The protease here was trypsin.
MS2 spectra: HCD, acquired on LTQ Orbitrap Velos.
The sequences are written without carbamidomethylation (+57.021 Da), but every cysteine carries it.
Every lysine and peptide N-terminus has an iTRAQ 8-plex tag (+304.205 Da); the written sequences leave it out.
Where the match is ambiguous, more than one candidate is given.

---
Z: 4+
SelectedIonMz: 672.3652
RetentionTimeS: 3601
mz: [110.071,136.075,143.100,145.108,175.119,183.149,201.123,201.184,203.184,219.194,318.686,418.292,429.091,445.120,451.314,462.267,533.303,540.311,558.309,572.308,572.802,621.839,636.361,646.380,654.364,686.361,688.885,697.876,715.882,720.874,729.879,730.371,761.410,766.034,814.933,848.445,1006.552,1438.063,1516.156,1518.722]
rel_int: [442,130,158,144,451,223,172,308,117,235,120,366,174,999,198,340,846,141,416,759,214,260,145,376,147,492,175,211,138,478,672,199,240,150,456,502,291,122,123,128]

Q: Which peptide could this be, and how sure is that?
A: LAM(ox)LQEHVESLGPISDLASTVR
ID confidence: confident

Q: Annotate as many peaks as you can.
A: 175.119 y1 +R, 462.267 y4 +STV, 533.303 y5 +A, 646.380 y6 +L, 761.410 y7 +D, 848.445 y8 +S, 558.309 y11(2+) +GPI, 418.292 b1 +L, 636.361 b3 +AM(ox), 1006.552 b6 +LQE, 572.308 b7(2+) +H, 621.839 b8(2+) +V, 686.361 b9(2+) +E, 729.879 b10(2+) +S, 814.933 b12(2+) +LG, 720.874 b10-H2O(2+), 201.123 SL internal, 110.071 imm. H, 572.802 b7(2+) M+1, 730.371 b10(2+) M+1